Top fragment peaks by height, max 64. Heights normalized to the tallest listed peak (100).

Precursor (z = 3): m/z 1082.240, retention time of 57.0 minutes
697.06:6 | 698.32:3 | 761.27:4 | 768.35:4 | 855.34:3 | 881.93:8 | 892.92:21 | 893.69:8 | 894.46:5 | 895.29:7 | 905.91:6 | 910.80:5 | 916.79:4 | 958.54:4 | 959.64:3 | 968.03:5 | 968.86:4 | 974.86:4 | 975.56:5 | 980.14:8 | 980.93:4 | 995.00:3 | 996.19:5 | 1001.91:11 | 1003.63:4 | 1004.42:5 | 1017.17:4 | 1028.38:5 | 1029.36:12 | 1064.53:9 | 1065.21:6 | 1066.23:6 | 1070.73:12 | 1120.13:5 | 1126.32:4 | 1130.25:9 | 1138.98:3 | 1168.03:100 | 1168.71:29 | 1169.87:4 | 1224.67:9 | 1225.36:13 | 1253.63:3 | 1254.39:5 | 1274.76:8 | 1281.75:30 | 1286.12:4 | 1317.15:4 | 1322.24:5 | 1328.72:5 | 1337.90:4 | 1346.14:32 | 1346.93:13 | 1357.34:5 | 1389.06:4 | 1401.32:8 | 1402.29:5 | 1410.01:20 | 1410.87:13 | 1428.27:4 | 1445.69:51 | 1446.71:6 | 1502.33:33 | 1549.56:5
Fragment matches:
- y8, 768.35
- y22 2+, 1168.03
- y23 2+ +L, 1224.67
- y24 2+ +N, 1281.75
- y25 2+ +E, 1346.14
- y26 2+ +Q, 1410.01
- y27 2+ +A, 1445.69
- y28 2+ +I, 1502.33
- y28 3+, 1001.91
- b23 2+, 1274.76
- y11-NH3, 1064.53
- y26-H2O 2+, 1401.32
- b20-H2O 2+, 1130.25
Peptide: QLIAQENLPMFGIC[+57.0215]LGHQLISLAGGATTYK 99%
Mods: carbamidomethylation on C14 | Matched intensity: 50% | Bonds covered: 9 of 29 | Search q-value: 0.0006 | Protein match: Carbamoyl phosphate synthase small chain (carA, A0A2T5IN89) | Protein positions: 237-266 | Neutral mass: 3243.698 Da | Order taken from the database: Q1-L2, P9-L22, G24-K30

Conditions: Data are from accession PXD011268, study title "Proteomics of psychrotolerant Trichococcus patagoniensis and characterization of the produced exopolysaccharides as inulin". The sample under study is from Trichococcus patagoniensis. The protease here was trypsin. Spectra from LTQ Orbitrap, fragmentation method CID. Fragments were measured at unit resolution, so match them within 0.5 m/z.